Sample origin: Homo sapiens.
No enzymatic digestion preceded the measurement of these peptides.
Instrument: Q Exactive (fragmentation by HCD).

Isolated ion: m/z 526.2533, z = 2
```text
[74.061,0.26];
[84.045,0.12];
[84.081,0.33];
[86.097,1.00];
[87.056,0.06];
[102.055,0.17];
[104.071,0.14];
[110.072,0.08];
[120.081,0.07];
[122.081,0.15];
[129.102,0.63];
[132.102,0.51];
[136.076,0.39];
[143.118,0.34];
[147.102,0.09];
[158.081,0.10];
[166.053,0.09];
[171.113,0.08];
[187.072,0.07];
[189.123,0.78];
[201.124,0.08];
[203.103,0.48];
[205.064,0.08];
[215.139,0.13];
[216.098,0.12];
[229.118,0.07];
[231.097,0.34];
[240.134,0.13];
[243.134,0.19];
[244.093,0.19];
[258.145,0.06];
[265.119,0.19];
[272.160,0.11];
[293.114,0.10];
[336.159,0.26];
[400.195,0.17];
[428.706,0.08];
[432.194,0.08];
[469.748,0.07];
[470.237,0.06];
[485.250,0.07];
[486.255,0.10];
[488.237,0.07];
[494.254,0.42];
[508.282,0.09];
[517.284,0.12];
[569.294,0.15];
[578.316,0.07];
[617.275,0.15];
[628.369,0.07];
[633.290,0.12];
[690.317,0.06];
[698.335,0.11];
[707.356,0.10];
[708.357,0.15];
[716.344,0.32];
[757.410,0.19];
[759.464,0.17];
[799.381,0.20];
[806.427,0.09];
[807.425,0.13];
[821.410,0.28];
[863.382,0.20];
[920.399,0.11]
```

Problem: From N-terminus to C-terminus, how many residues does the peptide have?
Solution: Number of residues: 9.

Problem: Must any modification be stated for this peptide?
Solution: Affirmative: oxidation on M7.

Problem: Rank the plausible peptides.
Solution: TEKEEVM[+15.9949]GL (very strong, 99%)

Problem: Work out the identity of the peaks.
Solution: 132.102 y(1) +L, 189.123 y(2) +G, 336.159 y(3) +M[+15.9949], 821.410 y(7), 231.097 b(2) +TE, 488.237 b(4) +KE, 617.275 b(5) +E, 716.344 b(6) +V, 863.382 b(7) +M[+15.9949], 432.194 b(7)++, 920.399 b(8) +G, 171.113 y(2)-H2O, 272.160 y(3)-CH4SO, 757.410 y(7)-CH4SO, 698.335 b(6)-H2O, 799.381 b(7)-CH4SO, 74.061 a(1), 203.103 a(2), 494.254 p-CH4SO++, 201.124 internal-EV-CO, 205.064 internal-M[+15.9949]G, 229.118 internal-EV, 240.134 internal-EK-H2O, 258.145 internal-EK, 486.255 internal-KEEV, 84.045 immonium E-H2O, 84.081 immonium K-NH3, 86.097 immonium L/I, 102.055 immonium E

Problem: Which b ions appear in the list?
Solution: b2, b4, b5, b6, b7 and b8.

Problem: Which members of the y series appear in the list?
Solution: y1, y2, y3 and y7.